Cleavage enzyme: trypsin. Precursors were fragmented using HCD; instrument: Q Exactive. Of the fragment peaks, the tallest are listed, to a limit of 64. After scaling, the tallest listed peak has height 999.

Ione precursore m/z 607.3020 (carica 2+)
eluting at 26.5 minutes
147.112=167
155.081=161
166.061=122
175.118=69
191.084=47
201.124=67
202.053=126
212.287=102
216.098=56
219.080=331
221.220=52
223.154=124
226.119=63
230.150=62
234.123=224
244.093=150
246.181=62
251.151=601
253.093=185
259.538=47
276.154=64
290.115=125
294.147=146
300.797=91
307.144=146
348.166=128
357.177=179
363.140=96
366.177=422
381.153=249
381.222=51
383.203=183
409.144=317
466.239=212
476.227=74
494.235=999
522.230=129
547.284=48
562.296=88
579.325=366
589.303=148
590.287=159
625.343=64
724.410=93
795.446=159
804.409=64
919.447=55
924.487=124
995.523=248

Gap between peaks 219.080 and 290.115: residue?
The interval measures 71.035 and matches alanine (A), residue mass 71.037.

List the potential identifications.
AM[Oxidation]AEAVQNHVK (prob. 99%)

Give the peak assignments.
147.112 y1 | 155.081 b2-CH4SO | 191.084 a2 | 219.080 b2 | 226.119 b3-CH4SO | 246.181 y2 | 290.115 b3 | 625.343 y5 | 724.410 y6 | 795.446 y7 | 924.487 y8 | 995.523 y9

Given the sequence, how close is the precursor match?
With a calculated m/z of 607.3033, the error comes to -2.2 ppm.